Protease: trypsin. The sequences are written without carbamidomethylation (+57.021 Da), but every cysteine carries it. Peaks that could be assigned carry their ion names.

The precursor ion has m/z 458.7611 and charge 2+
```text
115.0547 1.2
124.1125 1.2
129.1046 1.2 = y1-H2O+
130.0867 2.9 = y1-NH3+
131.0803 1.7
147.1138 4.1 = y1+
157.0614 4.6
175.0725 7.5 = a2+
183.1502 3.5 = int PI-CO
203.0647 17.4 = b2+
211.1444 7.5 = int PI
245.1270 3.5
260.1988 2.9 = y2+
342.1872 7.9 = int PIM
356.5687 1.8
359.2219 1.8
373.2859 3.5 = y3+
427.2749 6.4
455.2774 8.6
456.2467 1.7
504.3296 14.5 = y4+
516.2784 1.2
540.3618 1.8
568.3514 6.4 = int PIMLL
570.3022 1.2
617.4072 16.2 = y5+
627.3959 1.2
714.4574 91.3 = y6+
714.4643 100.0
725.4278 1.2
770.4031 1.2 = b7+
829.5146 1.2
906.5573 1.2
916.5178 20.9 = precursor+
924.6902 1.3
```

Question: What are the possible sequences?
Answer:
1) SDPIMLLK | almost certain, 99%

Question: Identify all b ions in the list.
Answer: b2 and b7.

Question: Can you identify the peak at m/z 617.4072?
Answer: At m/z 617.4072: y5+, corresponding to the last 5 residues (IMLLK), charge 1+.

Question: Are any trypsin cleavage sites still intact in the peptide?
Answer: No missed cleavages.

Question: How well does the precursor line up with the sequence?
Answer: The deviation from the calculated m/z of 458.7622 is -2.5 ppm.